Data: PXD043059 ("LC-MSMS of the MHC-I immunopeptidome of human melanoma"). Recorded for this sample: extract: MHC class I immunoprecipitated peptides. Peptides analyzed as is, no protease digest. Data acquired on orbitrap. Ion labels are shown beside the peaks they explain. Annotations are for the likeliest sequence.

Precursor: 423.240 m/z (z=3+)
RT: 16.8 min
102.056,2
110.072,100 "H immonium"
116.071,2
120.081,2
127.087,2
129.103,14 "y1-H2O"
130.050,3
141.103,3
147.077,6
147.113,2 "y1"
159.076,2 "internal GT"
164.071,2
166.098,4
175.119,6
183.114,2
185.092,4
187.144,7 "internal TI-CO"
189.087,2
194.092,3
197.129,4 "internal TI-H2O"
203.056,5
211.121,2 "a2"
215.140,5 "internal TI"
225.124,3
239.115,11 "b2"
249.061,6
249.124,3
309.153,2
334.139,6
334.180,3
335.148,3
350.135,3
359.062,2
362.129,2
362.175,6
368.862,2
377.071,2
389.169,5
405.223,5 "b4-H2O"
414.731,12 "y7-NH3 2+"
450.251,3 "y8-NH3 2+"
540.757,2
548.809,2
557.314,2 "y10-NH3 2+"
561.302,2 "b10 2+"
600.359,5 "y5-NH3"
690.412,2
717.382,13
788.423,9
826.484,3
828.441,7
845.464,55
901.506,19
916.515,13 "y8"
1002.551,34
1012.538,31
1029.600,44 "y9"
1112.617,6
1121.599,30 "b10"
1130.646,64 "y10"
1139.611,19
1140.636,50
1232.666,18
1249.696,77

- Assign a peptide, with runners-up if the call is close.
  1. HTIAPMGTRRK	almost certain, 98%

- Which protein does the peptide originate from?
  Kelch-like protein 20 (KLHL20, Q9Y2M5), residues 488 to 498.

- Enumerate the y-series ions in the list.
  y1, y8, y9 and y10.